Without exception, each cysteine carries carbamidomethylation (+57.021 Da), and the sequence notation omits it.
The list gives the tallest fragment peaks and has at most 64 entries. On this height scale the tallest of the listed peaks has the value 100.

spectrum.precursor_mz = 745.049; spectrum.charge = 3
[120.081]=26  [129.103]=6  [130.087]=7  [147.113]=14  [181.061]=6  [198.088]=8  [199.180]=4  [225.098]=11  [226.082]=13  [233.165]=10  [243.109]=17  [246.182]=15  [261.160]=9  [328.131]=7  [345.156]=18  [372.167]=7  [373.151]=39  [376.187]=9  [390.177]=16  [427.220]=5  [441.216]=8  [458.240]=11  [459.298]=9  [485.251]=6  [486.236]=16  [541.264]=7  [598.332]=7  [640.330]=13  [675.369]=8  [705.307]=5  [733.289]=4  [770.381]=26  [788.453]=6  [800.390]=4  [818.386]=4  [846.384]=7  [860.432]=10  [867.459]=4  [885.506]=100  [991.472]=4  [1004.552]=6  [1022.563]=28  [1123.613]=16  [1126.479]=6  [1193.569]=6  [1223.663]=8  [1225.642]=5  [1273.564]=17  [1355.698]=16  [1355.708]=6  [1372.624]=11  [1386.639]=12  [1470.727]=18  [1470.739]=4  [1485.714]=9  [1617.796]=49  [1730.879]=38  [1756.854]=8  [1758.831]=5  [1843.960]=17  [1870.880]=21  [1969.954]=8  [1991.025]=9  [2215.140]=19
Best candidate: QNFLLFDMTTHPLTDNVVK
Estimated confidence: near certain, 99%
Lower-ranked matches: none close
Modified residues: none; Theoretical neutral mass: 2232.1249 Da; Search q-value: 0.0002
Labelled peaks:
[120.081]=26[F immonium]  [129.103]=6[y1-H2O]  [130.087]=7[y1-NH3]  [147.113]=14[y1]  [181.061]=6[?]  [198.088]=8[?]  [199.180]=4[?]  [225.098]=11[b2-H2O]  [226.082]=13[b2-NH3]  [233.165]=10[int. FL-CO]  [243.109]=17[b2]  [246.182]=15[y2]  [261.160]=9[int. FL]  [328.131]=7[?]  [345.156]=18[?]  [372.167]=7[b3-H2O]  [373.151]=39[b3-NH3]  [376.187]=9[int. LFD]  [390.177]=16[b3]  [427.220]=5[int. PLTD]  [441.216]=8[?]  [458.240]=11[?]  [459.298]=9[y4]  [485.251]=6[b4-H2O]  [486.236]=16[b4-NH3]  [541.264]=7[int. PLTDN]  [598.332]=7[b5-H2O]  [640.330]=13[int. PLTDNV]  [675.369]=8[y6]  [705.307]=5[?]  [733.289]=4[?]  [770.381]=26[?]  [788.453]=6[y7]  [800.390]=4[y14-H2O(2+)]  [818.386]=4[?]  [846.384]=7[?]  [860.432]=10[b7-H2O]  [867.459]=4[?]  [885.506]=100[y8]  [991.472]=4[b8-H2O]  [1004.552]=6[y9-H2O]  [1022.563]=28[y9]  [1123.613]=16[y10]  [1126.479]=6[?]  [1193.569]=6[b10-H2O]  [1223.663]=8[?]  [1225.642]=5[?]  [1273.564]=17[?]  [1355.698]=16[y12]  [1355.708]=6[?]  [1372.624]=11[?]  [1386.639]=12[?]  [1470.727]=18[y13]  [1470.739]=4[?]  [1485.714]=9[?]  [1617.796]=49[y14]  [1730.879]=38[y15]  [1756.854]=8[b15-H2O]  [1758.831]=5[?]  [1843.960]=17[y16]  [1870.880]=21[b16-H2O]  [1969.954]=8[b17-H2O]  [1991.025]=9[y17]  [2215.140]=19[?]

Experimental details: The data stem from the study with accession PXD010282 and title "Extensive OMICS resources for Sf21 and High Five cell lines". Organisms in this study: Spodoptera frugiperda and Trichoplusia ni. The sample: strain: High Five; material: cells; extract: tryptic peptides, high pH reversed-phase prefractionated; method: MaxQuant Andromeda peak list, HCD FTMS. Proteolysis: trypsin. These are deconvoluted peaks, so an ion of higher charge, the precursor included, can appear at its 1+ m/z.